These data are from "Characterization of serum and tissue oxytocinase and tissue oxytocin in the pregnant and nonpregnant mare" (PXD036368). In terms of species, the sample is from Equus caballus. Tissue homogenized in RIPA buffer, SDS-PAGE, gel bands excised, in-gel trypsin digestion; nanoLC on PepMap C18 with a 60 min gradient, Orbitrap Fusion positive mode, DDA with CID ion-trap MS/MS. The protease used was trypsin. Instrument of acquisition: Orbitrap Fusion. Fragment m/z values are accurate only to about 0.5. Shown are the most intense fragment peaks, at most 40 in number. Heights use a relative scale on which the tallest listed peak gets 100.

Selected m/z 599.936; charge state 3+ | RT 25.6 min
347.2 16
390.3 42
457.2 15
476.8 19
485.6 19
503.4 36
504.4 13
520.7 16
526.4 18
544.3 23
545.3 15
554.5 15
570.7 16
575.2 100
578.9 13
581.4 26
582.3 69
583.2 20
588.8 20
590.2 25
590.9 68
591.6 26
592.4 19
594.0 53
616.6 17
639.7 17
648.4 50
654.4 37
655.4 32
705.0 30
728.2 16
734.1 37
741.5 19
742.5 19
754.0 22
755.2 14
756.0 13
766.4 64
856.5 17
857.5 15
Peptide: C[Carbamidomethyl]MLDRDEDM[Oxidation]LITGGR (prob. 95%)
PTMs: carbamidomethylation on C1 and oxidation on M9
Formula: C70H120N22O27S3
Explained intensity: 23%
Backbone bonds with an ion: 4 of 14
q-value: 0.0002
Order taken from the database: C1-M2, L3-M9, T12-R15
Fragment ions: 390.3 is y4; 503.4 is y5; 591.6 is b9++; 594.0 is precursor-H2O+++; 648.4 is b10++; 705.0 is b11++; 754.0 is y13++